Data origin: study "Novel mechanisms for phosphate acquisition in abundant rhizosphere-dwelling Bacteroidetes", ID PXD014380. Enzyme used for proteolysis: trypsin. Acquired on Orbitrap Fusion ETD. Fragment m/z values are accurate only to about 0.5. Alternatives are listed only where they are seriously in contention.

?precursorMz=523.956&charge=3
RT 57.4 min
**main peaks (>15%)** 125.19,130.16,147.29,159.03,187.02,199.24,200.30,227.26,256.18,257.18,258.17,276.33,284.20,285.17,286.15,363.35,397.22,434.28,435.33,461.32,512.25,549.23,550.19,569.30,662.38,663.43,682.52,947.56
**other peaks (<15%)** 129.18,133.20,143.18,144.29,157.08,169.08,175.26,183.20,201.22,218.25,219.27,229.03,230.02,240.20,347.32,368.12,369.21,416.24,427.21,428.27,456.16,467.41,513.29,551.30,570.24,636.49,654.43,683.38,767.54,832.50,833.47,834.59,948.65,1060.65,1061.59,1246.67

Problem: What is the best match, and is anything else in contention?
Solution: LLPWIDGLLDASEK
Probability: 0.99

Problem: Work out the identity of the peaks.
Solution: 147.29 y1 | 276.33 y2 | 363.35 y3 | 434.28 y4 | 549.23 y5 | 662.38 y6 | 832.50 y8 | 947.56 y9 | 1060.65 y10 | 1246.67 y11 | 227.26 b2 | 129.18 y1-H2O | 130.16 y1-NH3 | 416.24 y4-H2O | 199.24 a2 | 159.03 imm W | 435.33 y4 13C | 550.19 y5 13C | 663.43 y6 13C | 948.65 y9 13C | 1061.59 y10 13C

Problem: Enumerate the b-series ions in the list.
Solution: b2.

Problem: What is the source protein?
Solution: Fructose-bisphosphate aldolase (EJB19_10340, A0AA94F0Q1, Flavobacterium columnare), residues 112 to 125 (shared; other genes: 4).

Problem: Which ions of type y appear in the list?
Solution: y1, y2, y3, y4, y5, y6, y8, y9, y10 and y11.

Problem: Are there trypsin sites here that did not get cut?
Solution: Zero missed sites.